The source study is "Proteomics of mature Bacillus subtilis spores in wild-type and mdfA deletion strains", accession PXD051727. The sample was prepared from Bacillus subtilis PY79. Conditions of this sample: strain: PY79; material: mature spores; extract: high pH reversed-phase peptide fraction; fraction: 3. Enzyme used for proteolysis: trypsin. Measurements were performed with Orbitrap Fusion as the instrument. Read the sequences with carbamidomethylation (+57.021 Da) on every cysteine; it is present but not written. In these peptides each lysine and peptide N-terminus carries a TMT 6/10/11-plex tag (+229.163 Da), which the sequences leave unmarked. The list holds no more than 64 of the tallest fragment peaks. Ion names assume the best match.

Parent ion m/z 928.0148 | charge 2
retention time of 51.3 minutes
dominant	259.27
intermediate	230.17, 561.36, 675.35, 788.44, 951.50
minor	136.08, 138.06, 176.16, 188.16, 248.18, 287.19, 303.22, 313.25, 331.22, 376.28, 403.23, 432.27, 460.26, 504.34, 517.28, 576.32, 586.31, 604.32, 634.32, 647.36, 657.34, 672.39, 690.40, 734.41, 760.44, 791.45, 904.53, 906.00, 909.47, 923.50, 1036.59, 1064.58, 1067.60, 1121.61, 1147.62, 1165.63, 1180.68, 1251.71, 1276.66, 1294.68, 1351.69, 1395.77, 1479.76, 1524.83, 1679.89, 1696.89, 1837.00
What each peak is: y(1) 376.28 | y(2) 504.34 | y(3) 561.36 | y(4) 690.40 | y(5) 791.45 | y(6) 904.53 | y(7) 1067.60 | y(8) 1180.68 | y(9) 1251.71 | y(11) 1395.77 | y(12) 1524.83 | b(1) 331.22 | b(2) 460.26 | b(3) 517.28 | b(4) 604.32 | b(5) 675.35 | b(6) 788.44 | b(7) 951.50 | b(8) 1064.58 | b(9) 1165.63 | b(10) 1294.68 | b(11) 1351.69 | b(12) 1479.76 | y(4)-H2O 672.39 | b(4)-H2O 586.31 | b(5)-H2O 657.34 | b(9)-H2O 1147.62 | b(10)-H2O 1276.66 | a(1) 303.22 | a(2) 432.27 | a(4) 576.32 | a(5) 647.36 | a(6) 760.44 | a(7) 923.50 | a(8) 1036.59 | imm Y 136.08 | cleaved tag 230.17
Matches:
- TEGSAIYLTEGQK | confident
Formula: C76[13C]8H137N17[15N]2O27
Monoisotopic mass: 1854.0140 Da
Precursor mass error: +0.5 ppm
Explained intensity: 67%
Bond coverage: 12 of 12
Protein match: D-alanyl-D-alanine carboxypeptidase DacB (dacB, P35150)
Residues: 89-101
Species: Bacillus subtilis
Measured neutral mass: 1854.015 Da